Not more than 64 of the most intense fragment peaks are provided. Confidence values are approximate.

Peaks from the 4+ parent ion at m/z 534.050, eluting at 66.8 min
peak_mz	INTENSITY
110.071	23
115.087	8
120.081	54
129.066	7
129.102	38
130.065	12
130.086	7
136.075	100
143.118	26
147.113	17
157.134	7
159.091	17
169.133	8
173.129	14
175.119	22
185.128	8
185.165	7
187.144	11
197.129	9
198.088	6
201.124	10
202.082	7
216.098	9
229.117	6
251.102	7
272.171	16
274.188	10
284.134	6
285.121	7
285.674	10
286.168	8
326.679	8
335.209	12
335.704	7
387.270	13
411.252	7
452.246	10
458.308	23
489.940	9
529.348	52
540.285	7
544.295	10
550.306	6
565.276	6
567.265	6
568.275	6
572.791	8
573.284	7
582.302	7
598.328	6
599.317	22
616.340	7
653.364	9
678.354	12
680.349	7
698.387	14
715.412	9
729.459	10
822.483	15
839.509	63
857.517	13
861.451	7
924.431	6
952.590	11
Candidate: [-17.0265]-QYKPVVYSNTIQSLAAIVR, 90%
Molecular formula: C98H157N25O28; Monoisotopic mass: 2132.1630 Da; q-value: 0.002; Observed mass: 2132.171 Da; Residues whose order the peaks leave open: Q1-V5, S8-I11, S13-L14
Annotated peaks: 136.08 [imm Y]; 157.13 [internal LA-CO]; 169.13 [internal PV-CO]; 173.13 [internal SL-CO]; 175.12 [y1]; 185.13 [internal LA]; 197.13 [internal PV]; 198.09 [internal NT-H2O]; 201.12 [internal SL]; 202.08 [internal SN]; 216.10 [internal NT]; 251.10 [internal YS]; 274.19 [y2]; 387.27 [y3]; 458.31 [y4]; 529.35 [y5]; 573.28 [b10-H2O^2]; 599.32 [b5]; 698.39 [b6]; 729.46 [y7]; 839.51 [y8-H2O]; 857.52 [y8]; 861.45 [b7]; 952.59 [y9-H2O]

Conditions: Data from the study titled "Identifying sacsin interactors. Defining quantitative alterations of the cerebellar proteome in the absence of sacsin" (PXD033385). Species listed for the study: Homo sapiens and Mus musculus. Conditions of this sample: strain: C57BL/6; material: cerebellum; genotype: wild type; extract: whole tissue lysate (8 M urea); method: Orbitrap Exploris 480. Enzyme used for proteolysis: trypsin. Peptide fragmentation: HCD.